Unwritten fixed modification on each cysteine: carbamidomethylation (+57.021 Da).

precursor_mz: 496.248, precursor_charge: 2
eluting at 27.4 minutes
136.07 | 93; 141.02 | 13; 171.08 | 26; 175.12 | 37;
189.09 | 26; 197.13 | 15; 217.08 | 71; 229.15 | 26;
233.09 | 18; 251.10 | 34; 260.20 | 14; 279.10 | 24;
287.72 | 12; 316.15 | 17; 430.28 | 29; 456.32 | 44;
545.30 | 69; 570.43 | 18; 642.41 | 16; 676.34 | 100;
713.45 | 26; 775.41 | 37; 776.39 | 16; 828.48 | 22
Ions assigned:
mz,ion
175.12,y1
430.28,y4
545.30,y5
676.34,y6
775.41,y7
217.08,b2
316.15,b3
189.09,a2
Leading candidate: TDVMDAALR
Reliability: 99%
Modifications: none; Chemical formula: C40H70N12O15S; Bond coverage: 5 of 8; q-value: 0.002; Order taken from the database: T1-D2, A6-L8

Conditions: Digestion protease: trypsin. Which instrument and fragmentation? Orbitrap Exploris 480 and HCD.